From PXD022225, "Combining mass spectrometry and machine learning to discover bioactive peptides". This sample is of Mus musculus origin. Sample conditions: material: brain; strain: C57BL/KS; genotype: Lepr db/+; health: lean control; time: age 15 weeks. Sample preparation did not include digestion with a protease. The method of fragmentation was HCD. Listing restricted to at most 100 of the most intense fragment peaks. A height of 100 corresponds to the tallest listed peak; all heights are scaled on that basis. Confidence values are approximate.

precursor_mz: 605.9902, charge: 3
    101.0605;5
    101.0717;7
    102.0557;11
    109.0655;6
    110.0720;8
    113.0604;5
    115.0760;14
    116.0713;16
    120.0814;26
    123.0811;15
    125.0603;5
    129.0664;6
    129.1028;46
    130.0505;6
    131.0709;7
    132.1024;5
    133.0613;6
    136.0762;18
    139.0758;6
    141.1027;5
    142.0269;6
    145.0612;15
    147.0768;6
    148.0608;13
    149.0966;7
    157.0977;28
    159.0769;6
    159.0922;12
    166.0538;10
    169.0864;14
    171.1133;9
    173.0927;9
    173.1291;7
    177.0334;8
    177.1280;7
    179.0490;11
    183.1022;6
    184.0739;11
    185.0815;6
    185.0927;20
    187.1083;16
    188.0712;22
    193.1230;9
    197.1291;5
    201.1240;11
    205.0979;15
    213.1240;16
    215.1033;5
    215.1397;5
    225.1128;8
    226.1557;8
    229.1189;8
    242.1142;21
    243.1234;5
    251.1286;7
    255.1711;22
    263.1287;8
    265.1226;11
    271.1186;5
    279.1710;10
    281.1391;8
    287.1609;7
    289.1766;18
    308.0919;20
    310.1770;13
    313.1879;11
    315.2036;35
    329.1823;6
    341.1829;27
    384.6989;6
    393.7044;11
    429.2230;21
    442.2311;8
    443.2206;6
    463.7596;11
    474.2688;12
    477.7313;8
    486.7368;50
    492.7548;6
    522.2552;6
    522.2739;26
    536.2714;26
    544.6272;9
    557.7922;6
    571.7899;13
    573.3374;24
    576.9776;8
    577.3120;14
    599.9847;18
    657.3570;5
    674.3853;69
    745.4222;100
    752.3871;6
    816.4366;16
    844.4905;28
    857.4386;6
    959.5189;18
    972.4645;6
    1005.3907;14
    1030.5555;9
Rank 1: SPKESKEADVATVRLGE (confident, 99%)
Chemical formula: C76H130N22O29 | Precursor error: +6.3 ppm | Bonds covered: 13 of 16 | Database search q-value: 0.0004 | Protein: Secretogranin-1 (Chgb, P16014) | Observed mass: 1814.949 Da
Identified fragments: 148.06 y1 +E, 474.27 y4 +RLG, 573.34 y5 +V, 674.39 y6 +T, 745.42 y7 +A, 844.49 y8 +V, 959.52 y9 +D, 1030.56 y10 +A, 752.39 y14^2, 816.44 y15^2 +K, 544.63 y15^3, 576.98 y16^3 +P, 185.09 b2 +SP, 313.19 b3 +K, 157.10 b3^2, 442.23 b4 +E, 657.36 b6 +SK, 329.18 b6^2, 393.70 b7^2 +E, 857.44 b8 +A, 429.22 b8^2, 972.46 b9 +D, 486.74 b9^2, 536.27 b10^2 +V, 571.79 b11^2 +A, 130.05 y1-18, 384.70 b7-18^2, 477.73 b9-18^2, 599.98 prec-18^3, 102.06 imm(E), 577.31 y16^3 iso1